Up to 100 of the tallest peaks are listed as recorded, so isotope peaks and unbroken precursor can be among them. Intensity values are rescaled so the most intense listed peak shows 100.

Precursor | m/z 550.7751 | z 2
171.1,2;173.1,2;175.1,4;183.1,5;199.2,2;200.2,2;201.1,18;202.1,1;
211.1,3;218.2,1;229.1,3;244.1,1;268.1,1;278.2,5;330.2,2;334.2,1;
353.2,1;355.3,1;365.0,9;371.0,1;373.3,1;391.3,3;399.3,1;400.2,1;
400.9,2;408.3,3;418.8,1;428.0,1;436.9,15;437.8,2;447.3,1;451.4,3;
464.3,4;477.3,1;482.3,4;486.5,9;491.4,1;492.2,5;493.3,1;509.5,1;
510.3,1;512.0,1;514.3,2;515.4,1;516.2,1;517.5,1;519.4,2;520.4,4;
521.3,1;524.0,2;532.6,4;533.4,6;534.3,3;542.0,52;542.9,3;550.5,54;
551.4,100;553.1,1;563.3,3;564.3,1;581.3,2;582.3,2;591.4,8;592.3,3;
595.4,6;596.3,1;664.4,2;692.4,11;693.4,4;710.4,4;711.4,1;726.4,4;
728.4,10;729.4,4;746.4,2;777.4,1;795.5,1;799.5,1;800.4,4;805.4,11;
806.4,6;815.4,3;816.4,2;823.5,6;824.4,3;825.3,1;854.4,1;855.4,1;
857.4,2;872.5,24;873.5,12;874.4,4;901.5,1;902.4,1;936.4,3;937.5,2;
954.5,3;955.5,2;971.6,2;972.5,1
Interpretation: EVGSHAELMK - 0.99
Mods: none | Calculated mass: 1099.5332 Da | Precursor mass error: +2.2 ppm | Share of listed intensity explained: 47% | Backbone bonds with an ion: 9 of 9 | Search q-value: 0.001
Peak labels: 201.1 (a2+); 211.1 (b2-H2O+); 229.1 (b2+); 268.1 (b3-H2O+); 278.2 (y2+); 355.3 (b4-H2O+); 365.0 (y6++); 391.3 (y3+); 436.9 (y8++); 486.5 (y9++); 492.2 (b5-H2O+); 493.3 (b5-H2O+ 13C); 520.4 (y4+); 521.3 (y4+ 13C); 542.0 (parent-H2O++); 581.3 (b6+); 591.4 (y5+); 592.3 (y5+ 13C); 692.4 (b7-H2O+); 693.4 (b7-H2O+ 13C); 710.4 (b7+); 711.4 (b7+ 13C); 728.4 (y6+); 729.4 (y6+ 13C); 805.4 (b8-H2O+); 806.4 (b8-H2O+ 13C); 815.4 (y7+); 816.4 (y7+ 13C); 823.5 (b8+); 824.4 (b8+ 13C); 872.5 (y8+); 873.5 (y8+ 13C); 954.5 (b9+); 955.5 (b9+ 13C); 971.6 (y9+); 972.5 (y9+ 13C)

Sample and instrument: An anaerobic enrichment culture dominated by Acetobacterium wieringae (with a minor Comamonas sp.) was grown on H2/bicarbonate with or without isoprene to find proteins involved in isoprene reduction to methylbutene. Label-free comparative metaproteomics of replicate cultures from both conditions was combined with metagenome-assembled genomes. The sample: organism: enrichment culture (Acetobacterium wieringae and Comamonas sp.); material: cells; medium: H2/bicarbonate minimal medium; treatment: no isoprene; time: 10 days. Digest: trypsin. Fragment spectra were generated by HCD and measured on Orbitrap Fusion Lumos. Fragment tolerance: 0.5 m/z.